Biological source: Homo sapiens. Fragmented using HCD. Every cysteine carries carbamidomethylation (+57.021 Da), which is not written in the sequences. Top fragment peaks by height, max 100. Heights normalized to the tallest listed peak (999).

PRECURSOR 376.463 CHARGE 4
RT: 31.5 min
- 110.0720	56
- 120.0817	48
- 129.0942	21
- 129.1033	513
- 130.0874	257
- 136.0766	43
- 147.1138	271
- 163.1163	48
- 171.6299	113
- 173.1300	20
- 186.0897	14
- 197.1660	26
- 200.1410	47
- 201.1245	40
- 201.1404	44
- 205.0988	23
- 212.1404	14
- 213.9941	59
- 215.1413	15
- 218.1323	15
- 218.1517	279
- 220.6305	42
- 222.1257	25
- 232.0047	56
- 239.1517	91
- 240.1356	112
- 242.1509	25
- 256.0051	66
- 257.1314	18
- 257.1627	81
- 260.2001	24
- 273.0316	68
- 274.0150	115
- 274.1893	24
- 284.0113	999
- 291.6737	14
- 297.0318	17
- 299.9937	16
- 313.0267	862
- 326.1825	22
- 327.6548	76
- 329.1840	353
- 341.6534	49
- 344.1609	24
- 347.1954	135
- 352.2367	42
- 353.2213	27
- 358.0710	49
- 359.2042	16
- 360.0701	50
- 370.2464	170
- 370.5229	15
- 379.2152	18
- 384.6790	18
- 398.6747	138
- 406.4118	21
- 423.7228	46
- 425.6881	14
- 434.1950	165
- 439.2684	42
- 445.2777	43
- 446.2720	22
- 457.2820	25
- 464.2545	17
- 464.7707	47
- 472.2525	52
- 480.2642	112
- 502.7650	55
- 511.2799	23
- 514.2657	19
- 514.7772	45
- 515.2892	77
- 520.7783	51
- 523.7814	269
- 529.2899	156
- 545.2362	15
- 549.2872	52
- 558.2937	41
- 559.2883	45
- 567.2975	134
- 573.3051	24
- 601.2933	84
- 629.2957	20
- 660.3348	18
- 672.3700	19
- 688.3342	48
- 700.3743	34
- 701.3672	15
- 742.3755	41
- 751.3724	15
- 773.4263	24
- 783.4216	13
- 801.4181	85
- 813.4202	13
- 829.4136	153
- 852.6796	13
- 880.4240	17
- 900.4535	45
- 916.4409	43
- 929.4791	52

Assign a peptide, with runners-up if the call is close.
1. KQISSLRDEVEAK | 99%

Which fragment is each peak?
{"y1": 147.1138, "y2": 218.1517, "y3": 347.1954, "y7^2": 423.7228, "y8^2": 480.2642, "y9^2": 523.7814, "y10^2": 567.2975, "b2": 257.1627, "b3": 370.2464, "b4": 457.2820, "b8^2": 464.7707, "b9^2": 529.2899, "y1-H2O": 129.1033, "y1-NH3": 130.0874, "y2-H2O": 200.1410, "y2-NH3": 201.1245, "y3-H2O": 329.1840, "y7-NH3": 829.4136, "y9-H2O^2": 514.7772, "y10-H2O^2": 558.2937, "b2-H2O": 239.1517, "b2-NH3": 240.1356, "b2-H2O^2": 120.0817, "b3-H2O": 352.2367, "b3-NH3": 353.2213, "b4-H2O": 439.2684, "b4-NH3^2": 220.6305, "b9-NH3^2": 520.7783, "internal SLRD": 472.2525, "internal LRDE": 514.2657}

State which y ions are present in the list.
y1, y2, y3, y7, y8, y9 and y10.

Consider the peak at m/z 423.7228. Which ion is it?
The m/z 423.7228 peak is y7^2, meaning the last 7 residues (RDEVEAK), charge 2+.

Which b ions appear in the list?
b2, b3, b4, b8 and b9.